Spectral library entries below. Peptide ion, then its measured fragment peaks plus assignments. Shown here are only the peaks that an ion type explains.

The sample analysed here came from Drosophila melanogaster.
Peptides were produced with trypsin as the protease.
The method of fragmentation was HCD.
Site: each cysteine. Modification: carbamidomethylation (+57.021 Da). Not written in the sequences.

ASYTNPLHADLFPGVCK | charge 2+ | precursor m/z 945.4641
[
110.072 -> 49 immonium H
120.081 -> 26 immonium F
129.103 -> 94 y(1)-H2O
130.087 -> 8 y(1)-NH3
136.076 -> 49 immonium Y
147.113 -> 15 y(1)
155.082 -> 17 int(PG)
183.150 -> 8 int(PL-CO)
211.146 -> 7 int(PL)
254.151 -> 20 int(PGV)
290.119 -> 9 y(2)-NH3
300.157 -> 8 int(ADL)
304.130 -> 12 b(3)-H2O
307.145 -> 60 y(2)
325.188 -> 8 int(NPL)
414.182 -> 8 int(PGVC)
463.234 -> 11 y(4)
560.288 -> 100 y(5)
707.357 -> 17 y(6)
820.442 -> 14 y(7)
856.438 -> 8 a(8)
884.427 -> 17 b(8)
935.477 -> 9 y(8)
936.465 -> 10 p-H2O²⁺
1006.501 -> 20 y(9)
1070.492 -> 16 b(10)
1143.563 -> 20 y(10)
1183.577 -> 19 b(11)
1330.646 -> 40 b(12)
1353.707 -> 36 y(12)
1583.776 -> 10 b(15)
]
ID confidence: confident

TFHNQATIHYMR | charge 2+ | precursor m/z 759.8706
[
110.072 -> 100 immonium H
136.076 -> 58 immonium Y
175.120 -> 36 y(1)
221.130 -> 11 a(2)
252.110 -> 15 int(HN)
285.136 -> 11 int(FH)
306.161 -> 13 y(2)
368.172 -> 18 b(3)-H2O
386.183 -> 39 b(3)
469.223 -> 15 y(3)
500.227 -> 14 b(4)
606.283 -> 34 y(4)
635.812 -> 19 y(10)²⁺
719.373 -> 10 y(5)
820.408 -> 36 y(6)
891.459 -> 48 y(7)
1002.488 -> 12 y(8)-NH3
1019.510 -> 35 y(8)
1116.523 -> 46 y(9)-NH3
1133.549 -> 68 y(9)
1270.613 -> 11 y(10)
]
ID confidence: confident

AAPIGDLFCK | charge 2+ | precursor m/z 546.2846
[
115.088 -> 24 a(2)
120.082 -> 62 immonium F
129.103 -> 29 y(1)-H2O
130.087 -> 14 y(1)-NH3
143.082 -> 11 b(2)
147.114 -> 27 y(1)
240.135 -> 10 b(3)
286.141 -> 9 int(IGD)
307.145 -> 32 y(2)
383.195 -> 10 int(PIGD)
454.214 -> 12 y(3)
475.246 -> 19 y(8)²⁺
567.299 -> 16 y(4)
739.348 -> 100 y(6)
852.432 -> 45 y(7)
949.485 -> 19 y(8)
]
ID confidence: confident